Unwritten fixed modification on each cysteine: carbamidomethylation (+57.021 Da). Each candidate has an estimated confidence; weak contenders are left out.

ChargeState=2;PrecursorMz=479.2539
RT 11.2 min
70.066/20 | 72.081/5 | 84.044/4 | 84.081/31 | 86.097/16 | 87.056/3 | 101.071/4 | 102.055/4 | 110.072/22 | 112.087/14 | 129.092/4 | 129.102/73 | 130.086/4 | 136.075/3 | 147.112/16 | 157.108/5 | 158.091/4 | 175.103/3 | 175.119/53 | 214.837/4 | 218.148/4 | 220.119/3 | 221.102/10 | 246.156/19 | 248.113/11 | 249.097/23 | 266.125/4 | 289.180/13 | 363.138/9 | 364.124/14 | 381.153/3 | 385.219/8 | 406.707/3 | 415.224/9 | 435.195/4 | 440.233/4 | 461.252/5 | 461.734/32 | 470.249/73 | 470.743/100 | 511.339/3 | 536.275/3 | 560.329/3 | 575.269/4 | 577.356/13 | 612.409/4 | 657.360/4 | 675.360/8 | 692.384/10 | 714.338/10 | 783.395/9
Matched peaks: 175.119 (y1 +R), 577.356 (y4 +VFR), 289.180 (y4++), 692.384 (y5 +D), 415.224 (y6++ +H), 266.125 (b2 +QH), 381.153 (b3 +D), 783.395 (b6 +VFR), 157.108 (y1-H2O), 158.091 (y1-NH3), 560.329 (y4-NH3), 675.360 (y5-NH3), 406.707 (y6-NH3++), 248.113 (b2-H2O), 249.097 (b2-NH3), 363.138 (b3-H2O), 364.124 (b3-NH3), 101.071 (a1), 470.249 (p-H2O++), 470.743 (p-NH3++), 72.081 (immonium V), 84.044 (immonium Q-NH3), 110.072 (immonium H), 112.087 (immonium R-NH3)
Top candidate: QHDVFRR
Match confidence: fairly confident, 95%
Modified residues: none
Formula: C41H64N16O11
Precursor error: -0.8 ppm
Explained intensity: 58%
Cleavages seen: 4 of 6
Neutral mass: 956.493 Da
Order not shown by the fragments: V4-R6

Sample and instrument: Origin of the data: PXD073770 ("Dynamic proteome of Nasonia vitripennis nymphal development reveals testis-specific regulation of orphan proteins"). The sample comes from Nasonia vitripennis. Digestion was done with trypsin. Instrument for these spectra: Q Exactive HF.